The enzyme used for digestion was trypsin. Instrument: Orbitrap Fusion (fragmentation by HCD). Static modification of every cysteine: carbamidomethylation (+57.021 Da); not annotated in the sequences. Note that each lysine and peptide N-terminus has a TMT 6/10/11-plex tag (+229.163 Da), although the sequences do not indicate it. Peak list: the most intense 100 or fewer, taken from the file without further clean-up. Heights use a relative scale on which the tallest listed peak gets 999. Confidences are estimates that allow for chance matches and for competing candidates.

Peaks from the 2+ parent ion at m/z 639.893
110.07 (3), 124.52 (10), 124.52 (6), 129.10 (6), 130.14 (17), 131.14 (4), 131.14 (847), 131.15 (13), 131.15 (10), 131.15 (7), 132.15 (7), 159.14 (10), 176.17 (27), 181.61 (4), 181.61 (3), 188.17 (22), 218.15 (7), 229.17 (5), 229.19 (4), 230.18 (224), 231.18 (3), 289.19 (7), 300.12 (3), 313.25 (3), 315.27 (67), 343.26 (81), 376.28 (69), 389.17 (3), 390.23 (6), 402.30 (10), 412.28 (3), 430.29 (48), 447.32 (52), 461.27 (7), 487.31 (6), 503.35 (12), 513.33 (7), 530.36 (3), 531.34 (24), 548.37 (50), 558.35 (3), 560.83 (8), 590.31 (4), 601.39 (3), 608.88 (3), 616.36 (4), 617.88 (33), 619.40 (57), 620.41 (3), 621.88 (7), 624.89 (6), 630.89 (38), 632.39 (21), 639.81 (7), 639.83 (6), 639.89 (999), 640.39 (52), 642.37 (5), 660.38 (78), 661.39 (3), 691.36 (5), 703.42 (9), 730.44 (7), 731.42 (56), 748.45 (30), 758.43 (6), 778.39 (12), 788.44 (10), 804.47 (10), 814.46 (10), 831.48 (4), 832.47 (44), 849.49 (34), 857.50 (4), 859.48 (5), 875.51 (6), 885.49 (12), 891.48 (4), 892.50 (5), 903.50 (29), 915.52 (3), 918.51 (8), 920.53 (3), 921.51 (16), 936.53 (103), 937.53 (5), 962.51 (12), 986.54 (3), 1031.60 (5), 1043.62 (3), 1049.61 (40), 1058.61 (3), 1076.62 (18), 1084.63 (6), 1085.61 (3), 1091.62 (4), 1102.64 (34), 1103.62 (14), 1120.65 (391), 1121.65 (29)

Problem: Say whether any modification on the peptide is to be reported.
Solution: No, nothing to report.

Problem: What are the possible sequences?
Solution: LSTEATAK 99%

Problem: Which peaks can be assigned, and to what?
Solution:
reporter ion	130.14
reporter ion	131.14
reporter ion	131.14
reporter ion	131.15
reporter ion	131.15
reporter ion	131.15
a1	315.27
b1	343.26
y1	376.28
a2	402.30
b2-H2O	412.28
b2	430.29
y2	447.32
a3	503.35
b3-H2O	513.33
y3-H2O	530.36
b3	531.34
y3	548.37
y4-H2O	601.39
y4	619.40
y4 isotope	620.41
p-H2O++	630.89
a4	632.39
p++	639.89
p++ isotope	640.39
b4-H2O	642.37
b4	660.38
b4 isotope	661.39
a5	703.42
y5-H2O	730.44
b5	731.42
y5	748.45
a6	804.47
b6-H2O	814.46
y6-H2O	831.48
b6	832.47
y6	849.49
a7	875.51
b7-H2O	885.49
b7	903.50
y7-H2O	918.51
y7	936.53
y7 isotope	937.53

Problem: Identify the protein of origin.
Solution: Small ribosomal subunit protein uS15 (rpsO, Q8X9M2), residues 3 to 10.

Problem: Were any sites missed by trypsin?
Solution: None.

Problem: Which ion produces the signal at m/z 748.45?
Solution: The peak at m/z 748.45 is the ion y5, which here means the last 5 residues (EATAK), charge 1+.